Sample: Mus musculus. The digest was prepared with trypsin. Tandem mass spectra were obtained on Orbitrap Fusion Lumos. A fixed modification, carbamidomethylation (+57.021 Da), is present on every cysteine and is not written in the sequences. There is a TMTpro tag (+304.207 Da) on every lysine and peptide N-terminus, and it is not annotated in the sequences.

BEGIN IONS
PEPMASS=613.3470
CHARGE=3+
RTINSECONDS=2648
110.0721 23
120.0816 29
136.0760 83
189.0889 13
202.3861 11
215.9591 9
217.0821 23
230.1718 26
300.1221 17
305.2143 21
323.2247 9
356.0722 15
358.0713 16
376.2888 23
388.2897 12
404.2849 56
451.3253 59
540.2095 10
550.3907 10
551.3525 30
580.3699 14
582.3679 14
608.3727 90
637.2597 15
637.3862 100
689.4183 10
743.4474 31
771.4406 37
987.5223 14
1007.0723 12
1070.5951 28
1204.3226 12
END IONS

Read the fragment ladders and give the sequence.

Precursor m/z 613.3470 at 3+ works out to 1837.019 Da neutral mass.

y ions, from the C-terminus, starting at water plus a proton (19.018):
y1 451.3253: +432.3075 = K(+304.21)
y2 580.3699: +129.0446 = E
y3 637.3862: +57.0163 = G
End of the y ladder to MH+: 1200.64 = a stretch that the mass alone does not identify

b ions in order from the N-terminus, measured from a proton (1.007):
b1 404.2849: +403.2776 = V with the terminal +304.21
b2 551.3525: +147.0676 = F
b3 608.3727: +57.0202 = G
b4 771.4406: +163.0679 = Y
b6 987.5223: +216.0817 = possibly D + T, or E + S (order not shown)

Across the two ladders, b 987.5223 to the complement of y 637.3862: 214.13 = possibly L/I + T (order not shown)

Result: VFGY[216.0817 Da][214.13 Da]GEK, incomplete where a mass is shown.

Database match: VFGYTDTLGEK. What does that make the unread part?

TD weighs 216.075, for the gap of 216.0817.
TL weighs 214.132, for the gap of 214.13.
Whole peptide: calculated 1837.012 Da, measured 1837.019.

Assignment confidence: confident
Fragment matches:
| m/z | ion |
|---|---|
| 451.3253 | y1 |
| 580.3699 | y2 |
| 637.3862 | y3 |
| 404.2849 | b1 |
| 551.3525 | b2 |
| 608.3727 | b3 |
| 771.4406 | b4 |
| 987.5223 | b6 |
| 376.2888 | a1 |
| 743.4474 | a4 |
| 189.0889 | TD-CO internal |
| 217.0821 | TD internal |
| 120.0816 | immonium F |
| 136.0760 | immonium Y |
| 305.2143 | whole tag |